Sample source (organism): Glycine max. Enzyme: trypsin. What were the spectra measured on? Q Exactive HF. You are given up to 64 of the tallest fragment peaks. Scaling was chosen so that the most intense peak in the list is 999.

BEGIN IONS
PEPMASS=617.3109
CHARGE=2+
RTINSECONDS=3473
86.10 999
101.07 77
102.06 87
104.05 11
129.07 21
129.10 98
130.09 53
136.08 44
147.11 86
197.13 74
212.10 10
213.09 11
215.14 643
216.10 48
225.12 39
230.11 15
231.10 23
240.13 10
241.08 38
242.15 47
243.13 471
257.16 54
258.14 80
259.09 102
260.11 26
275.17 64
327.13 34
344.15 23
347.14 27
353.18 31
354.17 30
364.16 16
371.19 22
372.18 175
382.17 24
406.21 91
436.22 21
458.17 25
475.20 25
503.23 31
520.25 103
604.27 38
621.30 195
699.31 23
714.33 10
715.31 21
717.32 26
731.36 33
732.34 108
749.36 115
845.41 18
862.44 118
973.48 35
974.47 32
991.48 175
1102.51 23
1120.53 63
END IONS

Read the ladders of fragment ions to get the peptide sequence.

With a charge of 2+, the precursor at m/z 617.3109 amounts to 1232.607 Da as a neutral molecule.

The y-ion series, read from the C-terminus, with a start of 19.018 (water plus a proton):
y1 147.11: +128.09 = K
y2 275.17: +128.06 = Q
y3 406.21: +131.04 = M
y4 520.25: +114.04 = N
y5 621.30: +101.05 = T
y6 749.36: +128.06 = Q
y7 862.44: +113.08 = L/I
y8 991.48: +129.04 = E
y9 1120.53: +129.05 = E
Subtract the last y ion from the whole peptide (MH+): 113.08 = L/I

Stepping through the b ions from the N-terminus, beginning from a proton (1.007):
b2 243.13: +242.12 = maybe E + L/I, or K + N; order not shown
b3 372.18: +129.05 = E

The peptide matched here is IEELQTNMQK; its mass is calculated as 1232.607 Da. The masses do not tell L from I, so that choice is not read from the ladders.

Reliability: 0.99
Marked peaks:
86.10 → Imm-L/I
101.07 → Imm-Q
102.06 → Imm-E
104.05 → Imm-M
129.10 → y1-H2O
130.09 → y1-NH3
147.11 → y1
212.10 → internal QT-H2O
215.14 → a2
216.10 → internal TN
225.12 → b2-H2O
230.11 → internal QT
231.10 → internal EE-CO
241.08 → internal EE-H2O
242.15 → internal LQ
243.13 → b2
257.16 → y2-H2O
258.14 → y2-NH3
259.09 → internal EE
260.11 → internal MQ
275.17 → y2
344.15 → internal QTN
347.14 → internal TNM
353.18 → internal ELQ-H2O
354.17 → b3-H2O
371.19 → internal ELQ
372.18 → b3
406.21 → y3
475.20 → internal QTNM
503.23 → y4-NH3
520.25 → y4
604.27 → y5-NH3
621.30 → y5
731.36 → y6-H2O
732.34 → y6-NH3
749.36 → y6
862.44 → y7
973.48 → y8-H2O
991.48 → y8
1102.51 → y9-H2O
1120.53 → y9